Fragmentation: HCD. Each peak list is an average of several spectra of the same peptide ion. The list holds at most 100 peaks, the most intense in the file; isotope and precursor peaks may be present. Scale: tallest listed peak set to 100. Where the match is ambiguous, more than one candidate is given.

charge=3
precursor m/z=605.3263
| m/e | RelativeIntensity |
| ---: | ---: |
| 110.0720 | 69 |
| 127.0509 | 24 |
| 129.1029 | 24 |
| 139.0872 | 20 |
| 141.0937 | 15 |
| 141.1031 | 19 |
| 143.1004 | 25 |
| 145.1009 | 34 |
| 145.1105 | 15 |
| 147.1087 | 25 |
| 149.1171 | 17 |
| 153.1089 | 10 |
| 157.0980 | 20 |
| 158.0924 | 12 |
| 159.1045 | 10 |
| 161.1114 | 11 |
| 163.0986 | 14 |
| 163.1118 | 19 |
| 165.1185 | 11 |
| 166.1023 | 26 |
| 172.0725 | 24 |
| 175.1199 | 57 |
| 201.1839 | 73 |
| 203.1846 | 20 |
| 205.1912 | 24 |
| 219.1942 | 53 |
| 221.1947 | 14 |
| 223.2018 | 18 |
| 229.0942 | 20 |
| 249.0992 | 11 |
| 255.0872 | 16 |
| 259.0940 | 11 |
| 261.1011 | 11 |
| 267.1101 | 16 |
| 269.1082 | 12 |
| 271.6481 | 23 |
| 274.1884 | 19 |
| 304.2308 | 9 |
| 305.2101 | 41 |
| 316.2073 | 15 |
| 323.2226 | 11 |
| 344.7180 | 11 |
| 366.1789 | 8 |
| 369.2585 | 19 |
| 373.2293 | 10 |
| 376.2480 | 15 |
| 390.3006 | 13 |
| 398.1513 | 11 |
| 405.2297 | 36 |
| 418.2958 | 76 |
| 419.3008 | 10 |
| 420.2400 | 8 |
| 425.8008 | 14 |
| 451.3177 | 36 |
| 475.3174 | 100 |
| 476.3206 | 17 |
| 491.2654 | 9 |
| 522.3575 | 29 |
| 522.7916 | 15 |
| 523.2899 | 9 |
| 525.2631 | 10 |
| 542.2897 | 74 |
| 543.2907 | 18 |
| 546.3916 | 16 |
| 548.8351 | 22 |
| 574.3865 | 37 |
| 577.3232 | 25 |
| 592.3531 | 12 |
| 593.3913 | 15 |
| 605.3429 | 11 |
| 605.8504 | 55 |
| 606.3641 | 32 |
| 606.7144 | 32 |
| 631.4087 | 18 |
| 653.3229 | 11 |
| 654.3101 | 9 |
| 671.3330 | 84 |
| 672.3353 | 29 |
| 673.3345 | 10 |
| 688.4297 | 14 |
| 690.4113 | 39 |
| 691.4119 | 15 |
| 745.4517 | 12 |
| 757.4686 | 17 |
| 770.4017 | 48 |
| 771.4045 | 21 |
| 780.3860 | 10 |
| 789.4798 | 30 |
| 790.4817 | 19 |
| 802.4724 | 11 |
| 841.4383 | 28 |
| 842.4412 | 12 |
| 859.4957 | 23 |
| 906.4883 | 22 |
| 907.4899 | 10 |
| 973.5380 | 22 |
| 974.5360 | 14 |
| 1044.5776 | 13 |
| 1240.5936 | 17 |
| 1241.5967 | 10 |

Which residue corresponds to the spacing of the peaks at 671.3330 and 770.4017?
The spacing of 99.0687 matches valine (V), whose residue mass is 99.0684.

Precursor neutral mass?
A neutral mass of 1812.957 Da follows from (m/z − 1.00728) × 3.

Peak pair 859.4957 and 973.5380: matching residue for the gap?
The separation is 114.0423, consistent with asparagine (N) at residue mass 114.0429.

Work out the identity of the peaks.
175.12 y1 +R
274.19 y2 +V
405.23 y3 +M
542.29 y4 +H
271.65 y4^2
671.33 y5 +E
770.40 y6 +V
841.44 y7 +A
1240.59 y13
418.30 b1 +(itraq8)-I
475.32 b2 +G
574.39 b3 +V
631.41 b4 +G
688.43 b5 +G
745.45 b6 +G
802.47 b7 +G
859.50 b8 +G
973.54 b9 +N
1044.58 b10 +A
158.09 y1-17
525.26 y4-17
653.32 y5-18
654.31 y5-17
390.30 a1
546.39 a3
907.49 parent^2
129.10 internal GV-28
157.10 internal GV
172.07 internal GN
229.09 internal GGN
249.10 internal EH-18
267.11 internal EH
269.11 internal HM
366.18 internal VEH
398.15 internal EHM
110.07 immonium H
305.21 cleaved tag
419.30 b1 iso1
476.32 b2 iso1
543.29 y4 iso1
672.34 y5 iso1
673.33 y5 iso2
771.40 y6 iso1
842.44 y7 iso1
974.54 b9 iso1
1241.60 y13 iso1

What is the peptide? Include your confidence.
(itraq8)-IGVGGGGGNAVEHMVR - very high

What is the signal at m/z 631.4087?
The ion observed at m/z 631.4087 is b4. It represents the first 4 residues (IGVG), charge 1+.